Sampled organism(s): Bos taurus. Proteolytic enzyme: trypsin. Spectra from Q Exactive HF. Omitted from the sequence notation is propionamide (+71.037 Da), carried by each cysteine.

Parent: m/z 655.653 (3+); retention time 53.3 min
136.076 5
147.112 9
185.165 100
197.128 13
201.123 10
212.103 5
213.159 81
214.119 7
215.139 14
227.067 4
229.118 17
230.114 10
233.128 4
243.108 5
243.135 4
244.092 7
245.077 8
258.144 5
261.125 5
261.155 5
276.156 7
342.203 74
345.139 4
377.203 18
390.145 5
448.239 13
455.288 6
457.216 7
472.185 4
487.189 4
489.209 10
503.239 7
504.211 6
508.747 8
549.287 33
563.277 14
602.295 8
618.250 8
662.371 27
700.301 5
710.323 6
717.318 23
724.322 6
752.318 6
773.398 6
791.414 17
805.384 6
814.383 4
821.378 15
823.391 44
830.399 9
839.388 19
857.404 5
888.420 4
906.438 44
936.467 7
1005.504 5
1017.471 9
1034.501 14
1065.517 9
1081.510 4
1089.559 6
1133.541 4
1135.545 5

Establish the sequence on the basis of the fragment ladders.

A neutral mass of 1963.937 Da follows from the precursor at m/z 655.653 with charge 3+.

For the y series, read from the C-terminus and start from water plus a proton (19.018):
y1 147.112: +128.094 = K
y2 276.156: +129.044 = E
y3 377.203: +101.047 = T
y4 448.239: +71.036 = A
y5 549.287: +101.048 = T
y6 662.371: +113.084 = L/I
y7 791.414: +129.043 = E
y8 906.438: +115.024 = D
y9 1034.501: +128.063 = Q
y10 1135.545: +101.044 = T
End of the y ladder to MH+: 829.40 = a gap that this step does not resolve

b series, read from the N-terminus, starting from a proton (1.007):
b2 214.119: +213.112 = tentatively G + R, or N + V, order unknown
b4 489.209: +275.090 = tentatively C(+71.04) + T, or M(+15.99) + Q, order unknown
b5 602.295: +113.086 = L/I
b6 717.318: +115.023 = D
b7 830.399: +113.081 = L/I

Putting the steps together: [213.112][275.090]LDLTQDELTATEK. This is not a full sequence. Read L as L or I.

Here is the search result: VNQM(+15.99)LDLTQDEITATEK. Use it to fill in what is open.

Gap 213.112 -> VN (213.111)
Gap 275.090 -> QM(+15.99) (275.094)
Total: 1963.941 Da calculated, 1963.937 Da from the precursor.

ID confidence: 99%
Fragment assignments: LDL internal at 342.203; y8+ at 906.438; y5+ at 549.287; y6+ at 662.371; b6+ at 717.318; y3+ at 377.203; y7+ at 791.414; y9+ at 1034.501; y4+ at 448.239; b4+ at 489.209; b7+ at 830.399; y9-NH3+ at 1017.471; y1+ at 147.112; b5+ at 602.295; y9-H2O++ at 508.747; y2+ at 276.156; b2+ at 214.119; QM(+15.99)LD internal at 504.211; y7-H2O+ at 773.398; y10+ at 1135.545; b6-NH3+ at 700.301; y2-H2O+ at 258.144; NQM(+15.99) internal at 390.145; TQD internal at 345.139; b4-NH3+ at 472.185; y8-H2O+ at 888.420